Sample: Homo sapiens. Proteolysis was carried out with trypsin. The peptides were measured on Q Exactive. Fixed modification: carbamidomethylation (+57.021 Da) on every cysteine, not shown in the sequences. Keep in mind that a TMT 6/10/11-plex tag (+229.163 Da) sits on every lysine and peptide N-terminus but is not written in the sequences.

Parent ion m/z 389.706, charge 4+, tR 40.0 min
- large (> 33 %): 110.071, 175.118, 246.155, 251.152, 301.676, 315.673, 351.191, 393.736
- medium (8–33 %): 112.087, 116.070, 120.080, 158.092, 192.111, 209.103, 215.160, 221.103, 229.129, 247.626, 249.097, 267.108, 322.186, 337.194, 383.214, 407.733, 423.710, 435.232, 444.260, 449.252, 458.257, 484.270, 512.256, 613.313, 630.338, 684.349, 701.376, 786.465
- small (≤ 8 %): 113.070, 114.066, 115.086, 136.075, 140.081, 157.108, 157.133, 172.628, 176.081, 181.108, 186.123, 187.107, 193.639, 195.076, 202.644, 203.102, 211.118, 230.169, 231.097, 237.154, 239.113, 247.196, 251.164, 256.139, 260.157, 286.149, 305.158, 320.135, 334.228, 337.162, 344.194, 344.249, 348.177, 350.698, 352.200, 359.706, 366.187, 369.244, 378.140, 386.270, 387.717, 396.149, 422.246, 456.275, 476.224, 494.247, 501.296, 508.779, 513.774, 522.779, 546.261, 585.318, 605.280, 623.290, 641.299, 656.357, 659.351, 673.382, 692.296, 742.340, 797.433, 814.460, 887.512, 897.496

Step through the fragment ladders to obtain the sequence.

Precursor m/z 389.706 at 4+ works out to 1554.795 Da neutral mass.

y series, C-terminal end first, starting from the mass of water plus a proton (19.018):
y1 175.118: +156.100 = R
y2 246.155: +71.037 = A
y3 383.214: +137.059 = H
y4 512.256: +129.042 = E
y5 641.299: +129.043 = E
y6 742.340: +101.041 = T
MH+ - last y ion: 813.46 = an unread stretch

Starting from a proton (1.007), the b series reads from the N-terminus:
b1 386.270: +385.263 = R with the terminal +229.16
b2 501.296: +115.026 = D
b3 630.338: +129.042 = tentatively E
b4 701.376: +71.038 = A
b5 814.460: +113.084 = L/I

Together the steps give RD[129.042 Da]ALTEEHAR, with each open stretch written as its mass. L stands for leucine or isoleucine, which have the same mass.

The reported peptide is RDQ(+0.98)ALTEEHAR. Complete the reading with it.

129.042: Q(+0.98), 129.043 by calculation
Its calculated mass is 1554.795 Da, and the precursor gives 1554.795.

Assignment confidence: confident, 99%
Peak identities:
110.071,Imm-H
112.087,Imm-R-NH3
157.108,y1-H2O
158.092,y1-NH3
175.118,y1
181.108,int HA-CO
192.111,y3++
193.639,b1++
203.102,int TE-CO
209.103,int HA
229.129,y2-NH3
230.169,whole tag
231.097,int TE
239.113,int EH-CO
246.155,y2
247.626,y4-H2O++
249.097,int EH-H2O
251.152,b2++
267.108,int EH
315.673,b3++
351.191,b4++
366.187,y3-NH3
378.140,int EEH-H2O
383.214,y3
386.270,b1
396.149,int EEH
407.733,b5++
449.252,b6-H2O++
458.257,b6++
484.270,b2-NH3
494.247,y4-H2O
501.296,b2
512.256,y4
513.774,b7-H2O++
522.779,b7++
613.313,b3-NH3
623.290,y5-H2O
630.338,b3
641.299,y5
673.382,a4
684.349,b4-NH3
701.376,b4
742.340,y6
786.465,a5
797.433,b5-NH3
814.460,b5
897.496,b6-H2O